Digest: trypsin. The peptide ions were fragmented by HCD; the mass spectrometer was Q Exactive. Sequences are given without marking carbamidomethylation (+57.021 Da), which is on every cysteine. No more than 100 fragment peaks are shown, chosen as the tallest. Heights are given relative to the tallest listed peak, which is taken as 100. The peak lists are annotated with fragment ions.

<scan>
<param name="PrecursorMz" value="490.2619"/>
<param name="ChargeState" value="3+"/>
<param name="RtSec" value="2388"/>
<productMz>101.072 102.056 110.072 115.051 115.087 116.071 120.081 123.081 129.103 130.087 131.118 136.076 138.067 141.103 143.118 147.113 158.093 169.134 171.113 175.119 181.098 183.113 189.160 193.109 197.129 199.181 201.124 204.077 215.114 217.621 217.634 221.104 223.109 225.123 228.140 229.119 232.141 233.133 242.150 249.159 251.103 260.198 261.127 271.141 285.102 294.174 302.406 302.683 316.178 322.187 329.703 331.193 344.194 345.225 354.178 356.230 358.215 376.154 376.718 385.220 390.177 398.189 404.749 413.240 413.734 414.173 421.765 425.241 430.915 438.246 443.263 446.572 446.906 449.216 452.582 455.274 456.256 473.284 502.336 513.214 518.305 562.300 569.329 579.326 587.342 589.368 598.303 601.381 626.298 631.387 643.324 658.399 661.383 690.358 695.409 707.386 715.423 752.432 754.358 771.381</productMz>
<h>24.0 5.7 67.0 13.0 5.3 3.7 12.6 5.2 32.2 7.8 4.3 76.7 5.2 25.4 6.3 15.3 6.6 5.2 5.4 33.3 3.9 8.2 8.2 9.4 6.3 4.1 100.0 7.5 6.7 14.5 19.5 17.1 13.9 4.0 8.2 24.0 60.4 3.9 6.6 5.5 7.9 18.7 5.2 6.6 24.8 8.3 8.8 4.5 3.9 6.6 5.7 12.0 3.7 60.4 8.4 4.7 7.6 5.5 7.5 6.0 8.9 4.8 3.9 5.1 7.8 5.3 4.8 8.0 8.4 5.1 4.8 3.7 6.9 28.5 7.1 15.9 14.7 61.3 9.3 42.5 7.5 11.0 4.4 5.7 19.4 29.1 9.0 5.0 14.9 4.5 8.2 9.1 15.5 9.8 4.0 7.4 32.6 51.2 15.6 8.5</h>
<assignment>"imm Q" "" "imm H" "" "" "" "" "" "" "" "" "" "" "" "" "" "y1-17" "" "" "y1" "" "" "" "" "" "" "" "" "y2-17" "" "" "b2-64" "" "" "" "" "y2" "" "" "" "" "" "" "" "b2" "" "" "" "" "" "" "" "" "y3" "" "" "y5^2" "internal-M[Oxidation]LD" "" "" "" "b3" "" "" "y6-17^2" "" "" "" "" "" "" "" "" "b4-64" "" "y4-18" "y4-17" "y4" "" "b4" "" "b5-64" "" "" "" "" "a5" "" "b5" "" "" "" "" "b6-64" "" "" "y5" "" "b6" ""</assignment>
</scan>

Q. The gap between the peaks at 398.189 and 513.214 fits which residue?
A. The gap amounts to 115.025; the matching residue is aspartate (D) at residue mass 115.027.

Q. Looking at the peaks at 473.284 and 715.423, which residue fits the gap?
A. The spacing of 242.139 matches lysine (K) with a diglycine remnant of ubiquitin, whose residue mass is 242.138.

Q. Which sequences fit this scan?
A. HM[Oxidation]LDLQK[GG]QLGR
Estimated probability: 0.99

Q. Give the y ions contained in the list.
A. y1, y2, y3, y4 and y5.

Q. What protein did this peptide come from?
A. Endophilin-B2 (SH3GLB2, Q9NR46), residues 270 to 280.